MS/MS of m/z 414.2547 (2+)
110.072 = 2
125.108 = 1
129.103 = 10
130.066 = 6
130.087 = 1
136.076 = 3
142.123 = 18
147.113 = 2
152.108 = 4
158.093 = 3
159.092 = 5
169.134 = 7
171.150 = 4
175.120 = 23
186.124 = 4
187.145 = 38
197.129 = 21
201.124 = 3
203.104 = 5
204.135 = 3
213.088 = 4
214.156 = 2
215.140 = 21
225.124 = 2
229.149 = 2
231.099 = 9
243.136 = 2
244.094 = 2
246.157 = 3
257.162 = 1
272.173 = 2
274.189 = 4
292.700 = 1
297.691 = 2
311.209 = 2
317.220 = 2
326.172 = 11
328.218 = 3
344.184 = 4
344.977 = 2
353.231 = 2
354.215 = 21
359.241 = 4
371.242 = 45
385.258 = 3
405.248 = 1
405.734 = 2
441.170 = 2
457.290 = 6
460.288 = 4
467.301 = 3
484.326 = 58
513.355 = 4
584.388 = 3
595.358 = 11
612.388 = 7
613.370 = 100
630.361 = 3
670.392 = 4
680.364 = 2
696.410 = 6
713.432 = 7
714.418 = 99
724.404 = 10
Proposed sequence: ITQ(deam)LPVR
Probability: 99%
Mods: deamidation on Q3 | Molecular formula: C37H66N10O11 | Theoretical neutral mass: 826.4913 Da | Precursor error: +4.3 ppm | Matched intensity: 74% | Taxon: Homo sapiens | Observed mass: 826.495 Da
Identified fragments:
m/z 158.093: y1-NH3+
m/z 175.120: y1+
m/z 187.145: a2+
m/z 197.129: b2-H2O+
m/z 203.104: internal TQ(deam)-CO
m/z 213.088: internal TQ(deam)-H2O
m/z 215.140: b2+
m/z 231.099: internal TQ(deam)
m/z 243.136: internal Q(deam)L
m/z 257.162: y2-NH3+
m/z 274.189: y2+
m/z 326.172: b3-H2O+
m/z 344.184: b3+
m/z 353.231: y3-H2O+
m/z 354.215: y3-NH3+
m/z 371.242: y3+
m/z 405.248: prec-H2O++
m/z 467.301: y4-NH3+
m/z 484.326: y4+
m/z 613.370: y5+
m/z 696.410: y6-H2O+
m/z 714.418: y6+

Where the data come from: The sample was obtained from Homo sapiens. enzyme=trypsin. The method of fragmentation was HCD.